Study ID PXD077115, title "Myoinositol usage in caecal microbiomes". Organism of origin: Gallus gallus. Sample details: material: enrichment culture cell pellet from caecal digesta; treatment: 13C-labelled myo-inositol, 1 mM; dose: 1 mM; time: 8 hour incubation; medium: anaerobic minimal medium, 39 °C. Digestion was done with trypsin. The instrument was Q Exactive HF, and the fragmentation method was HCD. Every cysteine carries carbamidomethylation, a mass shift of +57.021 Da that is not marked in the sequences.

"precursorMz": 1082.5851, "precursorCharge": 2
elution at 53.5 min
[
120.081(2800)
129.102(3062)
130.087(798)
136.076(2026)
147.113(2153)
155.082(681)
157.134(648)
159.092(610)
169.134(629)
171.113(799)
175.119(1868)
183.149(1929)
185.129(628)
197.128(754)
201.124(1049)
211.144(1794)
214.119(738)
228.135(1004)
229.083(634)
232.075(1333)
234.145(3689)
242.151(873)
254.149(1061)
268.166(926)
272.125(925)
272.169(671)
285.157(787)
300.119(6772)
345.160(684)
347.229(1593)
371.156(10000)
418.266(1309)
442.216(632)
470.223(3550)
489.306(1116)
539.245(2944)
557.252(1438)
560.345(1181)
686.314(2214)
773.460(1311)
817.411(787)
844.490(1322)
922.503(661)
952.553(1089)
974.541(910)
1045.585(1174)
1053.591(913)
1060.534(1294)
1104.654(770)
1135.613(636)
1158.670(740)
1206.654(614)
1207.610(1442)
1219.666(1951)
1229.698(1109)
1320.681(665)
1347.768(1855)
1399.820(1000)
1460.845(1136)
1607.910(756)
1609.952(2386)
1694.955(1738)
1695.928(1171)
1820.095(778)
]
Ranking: {"[Acetyl]-ADAAVSFLKDFLAGGVAAAISK": "99%"}
Elemental formula: C99H158N24O30 | Precursor error: -0.9 ppm | Share of listed intensity explained: 70% | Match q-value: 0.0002 | Source protein: ADP/ATP translocase (SLC25A5, A0A1D5PCU1) | Protein's organism: Gallus gallus
Fragment assignments: 120.081 imm. F | 129.102 y1-H2O | 130.087 y1-NH3 | 147.113 y1 | 157.134 internal LA-CO | 171.113 internal AV | 185.129 internal LA | 201.124 internal IS | 214.119 internal GGV | 228.135 internal GVA | 229.083 b2 | 234.145 y2 | 242.151 internal AAV | 272.125 a3 | 285.157 internal AGGV | 300.119 b3 | 347.229 y3 | 371.156 b4 | 418.266 y4 | 470.223 b5 | 489.306 y5 | 539.245 b6-H2O | 557.252 b6 | 560.345 y6 | 686.314 b7-H2O | 773.460 y9 | 817.411 b8 | 844.490 y10 | 1060.534 b10 | 1104.654 y12 | 1207.610 b11 | 1219.666 y13 | 1320.681 b12 | 1347.768 y14 | 1460.845 y15 | 1607.910 y16 | 1694.955 y17